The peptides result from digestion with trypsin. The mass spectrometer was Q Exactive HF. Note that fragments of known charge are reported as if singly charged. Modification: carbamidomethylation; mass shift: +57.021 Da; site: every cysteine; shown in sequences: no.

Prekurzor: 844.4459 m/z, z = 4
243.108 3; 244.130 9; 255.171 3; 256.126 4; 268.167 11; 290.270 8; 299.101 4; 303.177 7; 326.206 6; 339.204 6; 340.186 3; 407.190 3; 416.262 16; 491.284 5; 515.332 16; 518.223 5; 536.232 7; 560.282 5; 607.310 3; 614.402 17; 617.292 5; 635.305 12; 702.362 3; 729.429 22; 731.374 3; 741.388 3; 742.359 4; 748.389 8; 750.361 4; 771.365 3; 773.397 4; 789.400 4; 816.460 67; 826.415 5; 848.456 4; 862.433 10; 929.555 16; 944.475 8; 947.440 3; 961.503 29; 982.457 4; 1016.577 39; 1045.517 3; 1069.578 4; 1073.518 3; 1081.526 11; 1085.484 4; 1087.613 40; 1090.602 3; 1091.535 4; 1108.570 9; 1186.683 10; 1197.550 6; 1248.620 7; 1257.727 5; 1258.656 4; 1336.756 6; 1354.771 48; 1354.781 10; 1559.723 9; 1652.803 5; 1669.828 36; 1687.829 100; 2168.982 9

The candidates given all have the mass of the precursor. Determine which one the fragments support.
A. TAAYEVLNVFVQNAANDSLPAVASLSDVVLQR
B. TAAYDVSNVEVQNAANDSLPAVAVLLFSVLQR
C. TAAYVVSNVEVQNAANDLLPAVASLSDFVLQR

A, peptide TAAYEVLNVFVQNAANDSLPAVASLSDVVLQR.

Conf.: very high, 99%
Identified fragments:
y7	816.460
y13	1354.771
y10	1087.613
y9	1016.577
b9	961.503
y6	729.429
y5	614.402
y4	515.332
y3	416.262
b6	635.305
internal-PAV	268.167
b8	862.433
y11	1186.683
b10	1108.570
b3	244.130
b7	748.389
b9-NH3	944.475
y2	303.177
b5	536.232
internal-PAVA	339.204
y13-H2O	1336.756
b6-H2O	617.292
b5-H2O	518.223
y12	1257.727
b10-NH3	1091.535
internal-QN	243.108
a6	607.310
b4	407.190